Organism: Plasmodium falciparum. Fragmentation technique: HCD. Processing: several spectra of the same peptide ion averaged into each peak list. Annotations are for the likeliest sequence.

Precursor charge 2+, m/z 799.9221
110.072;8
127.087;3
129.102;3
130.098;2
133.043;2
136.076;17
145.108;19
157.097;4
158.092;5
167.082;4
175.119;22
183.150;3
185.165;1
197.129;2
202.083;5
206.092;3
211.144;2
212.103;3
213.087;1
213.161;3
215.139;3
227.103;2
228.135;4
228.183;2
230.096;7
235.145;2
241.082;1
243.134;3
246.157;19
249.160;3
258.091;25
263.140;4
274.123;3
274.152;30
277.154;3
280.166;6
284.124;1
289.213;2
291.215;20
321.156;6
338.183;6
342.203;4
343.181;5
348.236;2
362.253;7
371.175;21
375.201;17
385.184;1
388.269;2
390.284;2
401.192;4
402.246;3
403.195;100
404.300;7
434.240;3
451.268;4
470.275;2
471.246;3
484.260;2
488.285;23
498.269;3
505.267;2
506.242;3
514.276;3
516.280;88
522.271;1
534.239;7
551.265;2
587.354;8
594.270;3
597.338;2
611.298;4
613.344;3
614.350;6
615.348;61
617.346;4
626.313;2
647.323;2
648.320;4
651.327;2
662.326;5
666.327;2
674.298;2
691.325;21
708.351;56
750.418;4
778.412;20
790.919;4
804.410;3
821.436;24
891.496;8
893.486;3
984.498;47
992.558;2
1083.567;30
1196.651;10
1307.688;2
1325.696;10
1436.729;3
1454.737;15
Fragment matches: 175.119 -> y1 | 338.183 -> y2 | 451.268 -> y3 | 611.298 -> y4 | 708.351 -> y5 | 821.436 -> y6 | 984.498 -> y7 | 1083.567 -> y8 | 1196.651 -> y9 | 1325.696 -> y10 | 274.152 -> b1 | 403.195 -> b2 | 516.280 -> b3 | 615.348 -> b4 | 778.412 -> b5 | 891.496 -> b6 | 158.092 -> y1-NH3 | 321.156 -> y2-NH3 | 434.240 -> y3-NH3 | 594.270 -> y4-NH3 | 691.325 -> y5-NH3 | 804.410 -> y6-NH3 | 1307.688 -> y10-H2O | 385.184 -> b2-H2O | 498.269 -> b3-H2O | 597.338 -> b4-H2O | 246.157 -> a1 | 375.201 -> a2 | 488.285 -> a3 | 587.354 -> a4 | 750.418 -> a5 | 790.919 -> precursor-H2O(2+) | 183.150 -> internal-LP-CO | 185.165 -> internal-IV-CO | 211.144 -> internal-LP | 213.161 -> internal-IV | 215.139 -> internal-EI-CO | 230.096 -> internal-PC[+57.0215]-CO | 235.145 -> internal-VY-CO | 243.134 -> internal-EI | 249.160 -> internal-YL-CO | 258.091 -> internal-PC[+57.0215] | 263.140 -> internal-VY | 274.123 -> internal-C[+57.0215]I | 277.154 -> internal-YL | 342.203 -> internal-EIV | 371.175 -> internal-LPC[+57.0215] | 484.260 -> internal-LPC[+57.0215]I | 505.267 -> internal-EIVY | 534.239 -> internal-YLPC[+57.0215] | 133.043 -> Imm-C(cam) | 136.076 -> Imm-Y | 145.108 -> tag ion
What it could be:
* [+144.1021]-EEIVYLPC[+57.0215]IYR | very strong, 99%
Modifications: an iTRAQ 4-plex tag on the N-terminus and carbamidomethylation on C8
Calculated monoisotopic mass: 1597.8296 Da
Matched intensity: 82%
Stretches of unproven order: none